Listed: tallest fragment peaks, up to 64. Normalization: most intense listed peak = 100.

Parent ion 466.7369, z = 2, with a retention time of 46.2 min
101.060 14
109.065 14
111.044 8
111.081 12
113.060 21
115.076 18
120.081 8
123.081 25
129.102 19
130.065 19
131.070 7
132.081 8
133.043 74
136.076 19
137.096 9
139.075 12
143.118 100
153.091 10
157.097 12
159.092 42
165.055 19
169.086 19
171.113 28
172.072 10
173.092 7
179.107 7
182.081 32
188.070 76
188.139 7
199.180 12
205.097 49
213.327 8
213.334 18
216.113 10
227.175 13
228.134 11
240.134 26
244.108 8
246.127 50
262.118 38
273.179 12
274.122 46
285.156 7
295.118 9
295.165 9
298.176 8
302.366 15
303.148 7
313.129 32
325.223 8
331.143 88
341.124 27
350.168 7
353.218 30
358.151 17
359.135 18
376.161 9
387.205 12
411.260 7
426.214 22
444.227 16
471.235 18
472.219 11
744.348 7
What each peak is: 205.097: y1 +W, 262.118: y2 +G, 376.161: y3 +N, 171.113: b2 +GL, 331.143: b3 +C(+57.02), 444.227: b4 +I, 244.108: y2-H2O, 358.151: y3-H2O, 359.135: y3-NH3, 471.235: y4-H2O, 472.219: y4-NH3, 313.129: b3-H2O, 426.214: b4-H2O, 143.118: a2, 303.148: a3, 285.156: internal-ING, 387.205: internal-LC(+57.02)I, 133.043: imm C(cam), 159.092: imm W
Rank 1: GLC(+57.02)IINGW, very high
PTMs: carbamidomethylation on C3
Molecular formula: C42H65N11O11S
Precursor mass error: +0.7 ppm
Precursor neutral mass: 931.459 Da
Termini: one end was not made by the enzyme
Order taken from the database: G1-L2

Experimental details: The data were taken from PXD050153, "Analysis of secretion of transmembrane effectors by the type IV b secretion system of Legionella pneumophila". Origin (species): Legionella pneumophila. Proteolytic enzyme: trypsin. These are HCD spectra acquired on Q Exactive.